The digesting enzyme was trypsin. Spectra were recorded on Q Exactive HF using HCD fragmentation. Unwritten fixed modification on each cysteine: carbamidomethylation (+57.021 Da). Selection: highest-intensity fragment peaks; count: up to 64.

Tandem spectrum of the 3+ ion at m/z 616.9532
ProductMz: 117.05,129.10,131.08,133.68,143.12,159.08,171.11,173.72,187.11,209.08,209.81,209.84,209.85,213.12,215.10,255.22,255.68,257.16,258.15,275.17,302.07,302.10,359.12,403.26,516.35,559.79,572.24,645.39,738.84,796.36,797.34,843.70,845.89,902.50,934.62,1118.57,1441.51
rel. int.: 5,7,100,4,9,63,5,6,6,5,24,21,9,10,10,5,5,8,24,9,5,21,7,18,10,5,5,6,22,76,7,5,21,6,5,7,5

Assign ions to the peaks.
129.10,y1-H2O
131.08,a2
143.12,int. AV-CO
159.08,b2
171.11,int. AV
187.11,int. VD-CO
215.10,int. VD
257.16,y2-H2O
258.15,b3
275.17,y2
359.12,int. DNE
403.26,y3
516.35,y4
559.79,y9²⁺
645.39,y5
738.84,y12²⁺
796.36,y13²⁺
845.89,y14²⁺
1118.57,y9

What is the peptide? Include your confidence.
SAVDNEDSEQEELKQK - very high, 99%

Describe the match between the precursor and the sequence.
The m/z should be 616.9534 in theory, so the error is -0.4 ppm.